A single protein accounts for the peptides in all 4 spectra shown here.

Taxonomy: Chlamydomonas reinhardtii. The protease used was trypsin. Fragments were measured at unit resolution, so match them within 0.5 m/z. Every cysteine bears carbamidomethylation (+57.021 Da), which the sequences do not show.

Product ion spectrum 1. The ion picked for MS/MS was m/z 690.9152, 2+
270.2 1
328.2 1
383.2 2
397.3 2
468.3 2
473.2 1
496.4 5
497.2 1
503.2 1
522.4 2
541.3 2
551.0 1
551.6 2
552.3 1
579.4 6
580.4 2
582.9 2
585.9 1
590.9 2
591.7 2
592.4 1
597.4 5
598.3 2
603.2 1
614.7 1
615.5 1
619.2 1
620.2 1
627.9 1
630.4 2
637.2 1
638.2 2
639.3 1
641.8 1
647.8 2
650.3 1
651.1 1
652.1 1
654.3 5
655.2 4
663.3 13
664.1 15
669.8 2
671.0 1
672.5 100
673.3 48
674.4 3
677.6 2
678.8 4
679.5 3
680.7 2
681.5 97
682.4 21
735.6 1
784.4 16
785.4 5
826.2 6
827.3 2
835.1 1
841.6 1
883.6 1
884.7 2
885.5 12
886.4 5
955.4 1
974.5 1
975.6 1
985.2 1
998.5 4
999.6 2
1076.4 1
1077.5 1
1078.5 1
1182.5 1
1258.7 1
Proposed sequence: VVALLTPALEAQR
Certainty: 99%
Fragment assignments: [(496.4, "b_5+"), (497.2, "b_5+ isotope"), (579.4, "b_6-H2O+"), (580.4, "b_6-H2O+ isotope"), (591.7, "y_11++"), (597.4, "b_6+"), (681.5, "precursor-H2O++"), (784.4, "y_7+"), (785.4, "y_7+ isotope"), (885.5, "y_8+"), (886.4, "y_8+ isotope"), (998.5, "y_9+"), (999.6, "y_9+ isotope")]

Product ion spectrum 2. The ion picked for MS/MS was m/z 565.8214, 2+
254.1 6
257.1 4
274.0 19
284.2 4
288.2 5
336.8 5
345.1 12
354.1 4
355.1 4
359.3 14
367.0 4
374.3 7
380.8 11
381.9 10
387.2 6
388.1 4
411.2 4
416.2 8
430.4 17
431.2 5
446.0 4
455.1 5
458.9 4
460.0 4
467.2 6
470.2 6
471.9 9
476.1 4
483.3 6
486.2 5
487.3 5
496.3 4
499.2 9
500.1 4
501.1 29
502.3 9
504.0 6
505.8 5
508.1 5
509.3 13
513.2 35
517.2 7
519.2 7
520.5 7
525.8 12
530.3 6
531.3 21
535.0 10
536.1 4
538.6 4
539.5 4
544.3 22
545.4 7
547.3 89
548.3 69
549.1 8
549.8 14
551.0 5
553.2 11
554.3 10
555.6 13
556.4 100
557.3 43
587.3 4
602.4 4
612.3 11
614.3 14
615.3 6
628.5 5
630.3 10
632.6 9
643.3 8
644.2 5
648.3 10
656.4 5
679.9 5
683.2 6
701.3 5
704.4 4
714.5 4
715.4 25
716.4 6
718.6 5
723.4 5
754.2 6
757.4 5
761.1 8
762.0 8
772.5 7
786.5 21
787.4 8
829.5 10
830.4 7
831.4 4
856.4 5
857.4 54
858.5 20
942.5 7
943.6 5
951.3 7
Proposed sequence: LCAATLAAALR
Certainty: 99%
Fragment assignments: [(274.0, "b_2+"), (288.2, "y_2+"), (345.1, "b_3+"), (359.3, "y_3+"), (416.2, "b_4+"), (430.4, "y_4+"), (431.2, "y_4+ isotope"), (499.2, "b_5-H2O+"), (501.1, "y_5+"), (502.3, "y_5+ isotope"), (509.3, "y_10++"), (517.2, "b_5+"), (556.4, "precursor-H2O++"), (612.3, "b_6-H2O+"), (614.3, "y_6+"), (615.3, "y_6+ isotope"), (630.3, "b_6+"), (701.3, "b_7+"), (715.4, "y_7+"), (716.4, "y_7+ isotope"), (786.5, "y_8+"), (787.4, "y_8+ isotope"), (857.4, "y_9+"), (858.5, "y_9+ isotope")]

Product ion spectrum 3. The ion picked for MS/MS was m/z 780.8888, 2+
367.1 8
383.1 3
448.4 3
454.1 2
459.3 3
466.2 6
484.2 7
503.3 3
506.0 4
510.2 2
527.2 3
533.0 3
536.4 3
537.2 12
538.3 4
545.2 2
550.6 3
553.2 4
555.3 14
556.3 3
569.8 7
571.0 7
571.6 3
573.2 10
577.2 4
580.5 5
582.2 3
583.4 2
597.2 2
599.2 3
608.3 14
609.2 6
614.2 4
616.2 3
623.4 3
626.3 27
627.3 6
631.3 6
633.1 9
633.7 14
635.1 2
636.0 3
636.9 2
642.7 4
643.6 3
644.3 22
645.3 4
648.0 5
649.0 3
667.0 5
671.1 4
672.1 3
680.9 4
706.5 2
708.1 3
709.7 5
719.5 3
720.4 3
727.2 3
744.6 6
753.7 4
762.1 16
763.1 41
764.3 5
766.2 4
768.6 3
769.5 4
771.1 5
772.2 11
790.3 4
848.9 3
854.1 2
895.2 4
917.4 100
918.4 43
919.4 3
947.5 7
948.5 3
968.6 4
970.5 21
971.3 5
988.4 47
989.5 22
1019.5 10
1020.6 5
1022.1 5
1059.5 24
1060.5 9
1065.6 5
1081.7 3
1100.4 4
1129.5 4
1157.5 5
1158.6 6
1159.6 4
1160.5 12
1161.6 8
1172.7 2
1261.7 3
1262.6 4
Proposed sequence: EVATTAAPTAAAMEAR
Certainty: 99%
Fragment assignments: [(383.1, "b_4-H2O+"), (484.2, "b_5-H2O+"), (555.3, "b_6-H2O+"), (556.3, "b_6-H2O+ isotope"), (573.2, "b_6+"), (577.2, "y_5+"), (626.3, "b_7-H2O+"), (627.3, "b_7-H2O+ isotope"), (644.3, "b_7+"), (645.3, "b_7+ isotope"), (719.5, "y_7+"), (917.4, "y_9+"), (918.4, "y_9+ isotope"), (970.5, "y_10-H2O+"), (971.3, "y_10-H2O+ isotope"), (988.4, "y_10+"), (989.5, "y_10+ isotope"), (1059.5, "y_11+"), (1060.5, "y_11+ isotope"), (1160.5, "y_12+"), (1161.6, "y_12+ isotope")]

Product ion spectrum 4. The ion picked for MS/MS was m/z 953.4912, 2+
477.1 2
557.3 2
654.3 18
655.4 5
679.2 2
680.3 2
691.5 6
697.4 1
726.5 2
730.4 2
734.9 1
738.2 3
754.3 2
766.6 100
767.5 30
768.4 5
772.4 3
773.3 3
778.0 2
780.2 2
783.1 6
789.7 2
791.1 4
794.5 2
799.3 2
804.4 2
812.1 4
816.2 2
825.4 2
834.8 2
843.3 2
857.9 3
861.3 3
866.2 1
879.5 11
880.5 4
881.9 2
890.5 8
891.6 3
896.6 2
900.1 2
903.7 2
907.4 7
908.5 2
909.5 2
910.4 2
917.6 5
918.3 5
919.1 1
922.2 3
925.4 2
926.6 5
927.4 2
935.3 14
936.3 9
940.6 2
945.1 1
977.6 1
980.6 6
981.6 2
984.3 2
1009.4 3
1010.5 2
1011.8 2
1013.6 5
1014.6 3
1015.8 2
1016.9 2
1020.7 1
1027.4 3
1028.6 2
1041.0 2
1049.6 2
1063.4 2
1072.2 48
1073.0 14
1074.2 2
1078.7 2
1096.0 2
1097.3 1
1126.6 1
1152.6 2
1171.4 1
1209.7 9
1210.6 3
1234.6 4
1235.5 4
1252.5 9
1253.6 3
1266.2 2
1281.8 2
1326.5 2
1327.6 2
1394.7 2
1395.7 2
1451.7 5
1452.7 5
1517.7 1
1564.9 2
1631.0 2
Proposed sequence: GQGVLGGGAGGDTPQPPALTR
Certainty: 99%
Fragment assignments: [(654.3, "y_6+"), (655.4, "y_6+ isotope"), (680.3, "b_9-NH3+"), (879.5, "y_8+"), (880.5, "y_8+ isotope"), (909.5, "b_12-NH3+"), (926.6, "b_12+"), (980.6, "y_9+"), (981.6, "y_9+ isotope"), (1009.4, "b_13-H2O+"), (1027.4, "b_13+"), (1028.6, "b_13+ isotope"), (1152.6, "y_11+"), (1209.7, "y_12+"), (1210.6, "y_12+ isotope"), (1234.6, "b_15-H2O+"), (1252.5, "b_15+"), (1253.6, "b_15+ isotope"), (1451.7, "y_16+"), (1452.7, "y_16+ isotope")]

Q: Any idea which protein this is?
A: Uncharacterized protein (CHLRE_15g634600v5, A0A2K3CWC1).